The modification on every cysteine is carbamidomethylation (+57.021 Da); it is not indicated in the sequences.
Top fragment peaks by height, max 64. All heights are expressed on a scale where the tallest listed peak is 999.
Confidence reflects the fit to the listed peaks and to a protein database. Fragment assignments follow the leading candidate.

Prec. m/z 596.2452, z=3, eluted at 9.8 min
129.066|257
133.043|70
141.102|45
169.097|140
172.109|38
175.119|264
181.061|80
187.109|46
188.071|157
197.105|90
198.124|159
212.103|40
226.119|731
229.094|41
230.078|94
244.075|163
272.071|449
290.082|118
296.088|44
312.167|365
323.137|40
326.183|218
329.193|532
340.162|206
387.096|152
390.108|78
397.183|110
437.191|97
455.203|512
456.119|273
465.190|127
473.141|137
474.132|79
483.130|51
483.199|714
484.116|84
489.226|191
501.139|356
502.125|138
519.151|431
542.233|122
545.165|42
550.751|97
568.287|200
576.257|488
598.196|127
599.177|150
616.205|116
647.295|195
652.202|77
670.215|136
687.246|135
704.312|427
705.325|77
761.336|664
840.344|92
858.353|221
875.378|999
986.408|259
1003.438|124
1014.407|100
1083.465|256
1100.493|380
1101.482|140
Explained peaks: 175.119: y1, 329.193: y3, 489.226: y4, 576.257: y5, 647.295: y6, 704.312: y7, 761.336: y8, 875.378: y9, 1003.438: y10, 1100.493: y11, 550.751: y11++, 290.082: b2, 519.151: b4, 616.205: b5, 687.246: b6, 312.167: y3-NH3, 858.353: y9-NH3, 986.408: y10-NH3, 1083.465: y11-NH3, 542.233: y11-NH3++, 272.071: b2-H2O, 387.096: b3-H2O, 501.139: b4-H2O, 502.125: b4-NH3, 598.196: b5-H2O, 599.177: b5-NH3, 670.215: b6-NH3, 129.066: internal GA, 141.102: internal PA-CO, 169.097: internal PA, 198.124: internal PQ-CO, 212.103: internal NP, 226.119: internal PQ, 229.094: internal NGG, 230.078: internal DN, 340.162: internal PQN, 390.108: internal CDN, 397.183: internal PQNG, 133.043: imm. C(cam)
Top candidate: ECDNPAPQNGGASCPGR
Est. probability: 99%
Other candidates: none
Molecular formula: C68H107N25O28S2; Mass error: -1.2 ppm; Cleavages seen: 13 of 16; Source protein: Complement component C8 alpha chain (C8A, P07357); Position in protein: 561-577; Taxon: Homo sapiens; Neutral mass: 1785.714 Da; Residues the ladder does not order: E1-C2, D3-N4, P15-G16

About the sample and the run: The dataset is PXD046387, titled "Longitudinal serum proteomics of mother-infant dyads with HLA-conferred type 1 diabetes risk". Sample origin: Homo sapiens. Conditions of this sample: material: serum; clinical group: HLA-conferred type 1 diabetes risk. Proteins were cut into peptides with trypsin. MS instrument: Q Exactive HF | fragmentation: HCD.